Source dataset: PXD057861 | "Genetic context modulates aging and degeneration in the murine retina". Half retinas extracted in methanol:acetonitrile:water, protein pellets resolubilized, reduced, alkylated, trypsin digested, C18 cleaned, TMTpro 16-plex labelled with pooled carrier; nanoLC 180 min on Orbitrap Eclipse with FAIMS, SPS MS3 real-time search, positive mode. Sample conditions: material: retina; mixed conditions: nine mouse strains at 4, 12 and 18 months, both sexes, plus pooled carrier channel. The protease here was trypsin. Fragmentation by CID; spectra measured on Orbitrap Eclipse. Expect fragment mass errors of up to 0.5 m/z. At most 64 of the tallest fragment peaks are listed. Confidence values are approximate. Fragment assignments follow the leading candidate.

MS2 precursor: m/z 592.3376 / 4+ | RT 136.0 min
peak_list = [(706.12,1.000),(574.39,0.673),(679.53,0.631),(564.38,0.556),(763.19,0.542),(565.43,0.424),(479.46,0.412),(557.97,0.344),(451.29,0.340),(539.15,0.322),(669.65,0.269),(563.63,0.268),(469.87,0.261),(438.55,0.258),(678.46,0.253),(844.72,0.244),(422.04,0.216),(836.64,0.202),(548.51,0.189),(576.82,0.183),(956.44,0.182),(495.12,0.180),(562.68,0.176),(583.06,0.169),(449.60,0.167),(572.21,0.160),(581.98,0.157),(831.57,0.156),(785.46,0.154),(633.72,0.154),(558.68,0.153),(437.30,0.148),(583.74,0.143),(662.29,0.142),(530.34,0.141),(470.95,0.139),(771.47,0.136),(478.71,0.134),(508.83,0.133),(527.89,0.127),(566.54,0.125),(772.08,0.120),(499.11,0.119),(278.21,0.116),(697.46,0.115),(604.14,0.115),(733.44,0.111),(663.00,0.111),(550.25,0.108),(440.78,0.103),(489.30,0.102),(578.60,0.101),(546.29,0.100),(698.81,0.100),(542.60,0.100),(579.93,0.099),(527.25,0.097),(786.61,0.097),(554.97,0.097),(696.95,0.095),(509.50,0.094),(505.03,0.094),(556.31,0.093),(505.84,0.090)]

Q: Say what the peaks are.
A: [(678.46, "y3"), (706.12, "y9(2+)"), (763.19, "y10(2+)"), (844.72, "y11(2+)"), (479.46, "b2"), (679.53, "b4"), (956.44, "b6"), (527.25, "b7(2+)"), (576.82, "b8(2+)"), (633.72, "b9(2+)"), (771.47, "b11(2+)"), (451.29, "y1 or a2")]

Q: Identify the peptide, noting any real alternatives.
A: (tmtpro)-SSSIYNPVIYIM(ox)LNK(tmtpro) [near certain]

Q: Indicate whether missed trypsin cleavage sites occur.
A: No missed sites.

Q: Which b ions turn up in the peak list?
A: b2, b4, b6, b7, b8, b9 and b11.

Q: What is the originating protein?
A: Rhodopsin (Rho, P15409), residues 297 to 311.

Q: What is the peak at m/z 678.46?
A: The ion at m/z 678.46 is y3, corresponding to the last 3 residues (LNK), charge 1+.